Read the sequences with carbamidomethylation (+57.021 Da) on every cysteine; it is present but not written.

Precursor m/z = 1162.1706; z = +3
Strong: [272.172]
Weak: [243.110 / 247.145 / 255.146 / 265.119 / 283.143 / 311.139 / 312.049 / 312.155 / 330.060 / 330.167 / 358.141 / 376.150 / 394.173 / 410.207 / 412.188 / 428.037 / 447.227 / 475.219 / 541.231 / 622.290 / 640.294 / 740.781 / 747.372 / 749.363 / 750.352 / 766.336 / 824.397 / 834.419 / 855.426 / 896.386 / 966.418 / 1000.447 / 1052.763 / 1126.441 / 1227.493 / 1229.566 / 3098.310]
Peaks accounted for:
247.145: internal FV
255.146: y2-17
265.119: internal TY
272.172: y2
283.143: internal YF-28
311.139: internal YF
312.155: b3-18
330.167: b3
394.173: internal TYF-18
410.207: internal YFV
412.188: internal TYF
475.219: b4-18
541.231: internal ETYF
622.290: b5-18
640.294: b5
766.336: y6
966.418: y8
1126.441: y9
1227.493: y10
3098.310: b27
Ranked matches:
1. VETYFVALDETGHVM[Oxidation]NSGYQTCAEYDTDPR (highly likely)
Mods: oxidation on M15 | Molecular formula: C149H218N38O55S2 | Mass error: +0.8 ppm | Intensity explained: 78% | Bonds covered: 8 of 29 | Order taken from the database: V1-T3, Y4-F5, V6-Q20, A23-E24, Y25-T27, P29-R30

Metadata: For digestion, trypsin was used.